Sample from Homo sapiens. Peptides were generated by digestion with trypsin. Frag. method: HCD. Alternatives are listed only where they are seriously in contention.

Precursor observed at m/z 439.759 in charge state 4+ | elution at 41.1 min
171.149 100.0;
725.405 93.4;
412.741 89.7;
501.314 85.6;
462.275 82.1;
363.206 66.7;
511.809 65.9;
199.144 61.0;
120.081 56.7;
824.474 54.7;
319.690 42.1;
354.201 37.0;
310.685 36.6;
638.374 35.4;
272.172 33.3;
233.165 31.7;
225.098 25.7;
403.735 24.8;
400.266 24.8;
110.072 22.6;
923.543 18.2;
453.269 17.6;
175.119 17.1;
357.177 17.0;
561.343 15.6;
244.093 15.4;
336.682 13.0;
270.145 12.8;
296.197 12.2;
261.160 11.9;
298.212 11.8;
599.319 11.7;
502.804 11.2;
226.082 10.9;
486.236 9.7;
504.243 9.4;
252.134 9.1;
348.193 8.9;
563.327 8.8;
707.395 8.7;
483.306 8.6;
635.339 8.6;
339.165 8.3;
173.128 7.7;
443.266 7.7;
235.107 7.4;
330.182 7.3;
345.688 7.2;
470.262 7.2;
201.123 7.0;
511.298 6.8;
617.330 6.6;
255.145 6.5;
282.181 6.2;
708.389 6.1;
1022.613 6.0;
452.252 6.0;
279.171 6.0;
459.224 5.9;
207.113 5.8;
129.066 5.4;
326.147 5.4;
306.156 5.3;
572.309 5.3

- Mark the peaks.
  175.12: y1 +R, 272.17: y2 +P, 400.27: y3 +K, 501.31: y4 +T, 638.37: y5 +H, 319.69: y5++, 725.41: y6 +S, 363.21: y6++, 824.47: y7 +V, 412.74: y7++, 923.54: y8 +V, 462.28: y8++, 1022.61: y9 +V, 511.81: y9++, 561.34: y10++ +V, 261.16: b2 +LF, 348.19: b3 +S, 635.34: b6 +SSL, 255.15: y2-NH3, 483.31: y4-H2O, 310.69: y5-H2O++, 707.40: y6-H2O, 354.20: y6-H2O++, 403.74: y7-H2O++, 453.27: y8-H2O++, 502.80: y9-H2O++, 330.18: b3-H2O, 504.24: b5-H2O, 617.33: b6-H2O, 233.17: a2, 171.15: int VV-CO, 173.13: int SL-CO, 199.14: int VV, 201.12: int SL, 207.11: int FS-CO, 225.10: int SH, 235.11: int FS, 298.21: int VVV, 326.15: int SHT, 110.07: imm H, 120.08: imm F

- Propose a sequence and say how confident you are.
  LFSSSLVVVVSHTKPR
Probability correct: 99%

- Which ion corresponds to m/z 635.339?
  m/z 635.339 corresponds to b6, i.e. the first 6 residues (LFSSSL), charge 1+.

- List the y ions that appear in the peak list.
  y1, y2, y3, y4, y5, y6, y7, y8, y9 and y10.